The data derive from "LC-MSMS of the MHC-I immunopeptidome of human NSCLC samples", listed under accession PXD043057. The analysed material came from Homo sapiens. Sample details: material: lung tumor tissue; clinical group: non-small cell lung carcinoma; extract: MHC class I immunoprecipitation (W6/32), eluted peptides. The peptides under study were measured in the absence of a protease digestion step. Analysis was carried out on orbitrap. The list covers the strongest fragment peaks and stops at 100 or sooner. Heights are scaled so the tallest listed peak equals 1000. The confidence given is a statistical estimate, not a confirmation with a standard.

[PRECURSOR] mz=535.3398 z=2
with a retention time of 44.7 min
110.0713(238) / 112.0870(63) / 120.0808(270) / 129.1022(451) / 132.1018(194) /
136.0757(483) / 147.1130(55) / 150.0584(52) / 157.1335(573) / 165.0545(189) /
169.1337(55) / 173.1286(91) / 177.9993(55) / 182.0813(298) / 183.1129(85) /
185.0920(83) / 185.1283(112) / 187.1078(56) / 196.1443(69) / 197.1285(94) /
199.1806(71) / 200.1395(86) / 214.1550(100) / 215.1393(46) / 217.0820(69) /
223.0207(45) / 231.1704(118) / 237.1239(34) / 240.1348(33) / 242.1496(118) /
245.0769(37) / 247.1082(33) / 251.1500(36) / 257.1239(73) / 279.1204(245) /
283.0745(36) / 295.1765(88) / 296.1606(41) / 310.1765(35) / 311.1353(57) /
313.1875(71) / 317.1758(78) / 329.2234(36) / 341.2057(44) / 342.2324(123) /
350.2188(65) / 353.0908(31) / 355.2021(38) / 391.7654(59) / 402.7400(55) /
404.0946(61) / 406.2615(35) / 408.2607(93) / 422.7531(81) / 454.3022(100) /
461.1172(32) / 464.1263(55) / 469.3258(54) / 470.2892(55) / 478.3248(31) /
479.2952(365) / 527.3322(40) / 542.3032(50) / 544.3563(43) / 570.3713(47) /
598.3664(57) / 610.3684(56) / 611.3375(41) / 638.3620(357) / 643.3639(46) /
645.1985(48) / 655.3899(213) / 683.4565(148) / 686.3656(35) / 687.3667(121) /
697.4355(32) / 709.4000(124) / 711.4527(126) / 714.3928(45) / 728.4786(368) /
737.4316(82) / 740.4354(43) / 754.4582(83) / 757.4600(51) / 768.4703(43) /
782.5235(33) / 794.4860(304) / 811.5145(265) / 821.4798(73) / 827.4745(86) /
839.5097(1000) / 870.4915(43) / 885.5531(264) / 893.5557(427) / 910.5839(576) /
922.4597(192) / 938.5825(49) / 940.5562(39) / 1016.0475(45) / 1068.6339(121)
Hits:
  ALKRELQVL, probability 99%
Modifications: none; Elemental formula: C48H88N14O13; Cleavages seen: 7 of 8; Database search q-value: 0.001; Protein match: TRIO and F-actin-binding protein (TRIOBP, Q9H2D6); Neutral mass: 1068.665 Da; Order taken from the database: A1-L2
Explained peaks: 112.0870: R-NH3 immonium, 132.1018: y1, 157.1335: a2, 185.1283: b2, 231.1704: y2, 454.3022: y4-H2O, 469.3258: b4, 527.3322: LKRE internal, 570.3713: a5, 598.3664: b5, 683.4565: a6, 711.4527: b6, 740.4354: y6-NH3, 757.4600: y6, 811.5145: a7, 839.5097: b7, 885.5531: y7, 910.5839: a8, 938.5825: b8